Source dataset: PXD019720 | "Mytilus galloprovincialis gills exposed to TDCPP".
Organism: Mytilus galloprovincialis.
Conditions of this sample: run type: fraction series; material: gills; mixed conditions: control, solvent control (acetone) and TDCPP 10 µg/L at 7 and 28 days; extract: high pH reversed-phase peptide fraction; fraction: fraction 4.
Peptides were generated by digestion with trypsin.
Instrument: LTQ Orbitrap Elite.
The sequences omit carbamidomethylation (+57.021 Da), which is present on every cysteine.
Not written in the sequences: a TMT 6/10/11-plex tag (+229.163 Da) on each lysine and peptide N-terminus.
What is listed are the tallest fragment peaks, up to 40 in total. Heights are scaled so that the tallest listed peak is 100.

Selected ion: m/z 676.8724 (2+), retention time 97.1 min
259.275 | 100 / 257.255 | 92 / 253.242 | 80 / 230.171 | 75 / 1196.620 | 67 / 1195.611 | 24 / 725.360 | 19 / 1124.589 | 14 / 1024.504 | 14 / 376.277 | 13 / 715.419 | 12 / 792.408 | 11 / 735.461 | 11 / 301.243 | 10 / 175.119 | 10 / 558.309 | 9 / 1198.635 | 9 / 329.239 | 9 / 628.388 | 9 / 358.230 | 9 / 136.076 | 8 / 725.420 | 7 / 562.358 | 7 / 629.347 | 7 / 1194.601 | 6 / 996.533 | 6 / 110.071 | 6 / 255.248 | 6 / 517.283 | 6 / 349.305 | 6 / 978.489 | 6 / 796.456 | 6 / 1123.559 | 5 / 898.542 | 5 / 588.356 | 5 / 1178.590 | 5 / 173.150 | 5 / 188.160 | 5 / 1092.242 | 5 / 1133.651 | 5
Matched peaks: 175.119 y1, 725.360 y6, 1024.504 y9, 329.239 b1, 628.388 b4, 715.419 b5, 301.243 a1, 136.076 Imm-Y, 230.171 whole tag
Assignment: VIADSVSNYR
Probability: 90%
Other candidates: n/a
Modified residues: only the fixed ones
Calculated mass: 1351.7299 Da
Mass error: +0.3 ppm
Intensity explained: 23%
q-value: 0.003
Protein match: Sulfotransferase domain-containing protein (MGAL_10B087387, A0A8B6FJM3)
Location: 251-260
Taxon: Mytilus galloprovincialis
Measured neutral mass: 1351.730 Da
Residues the ladder does not order: I2-D4, V6-Y9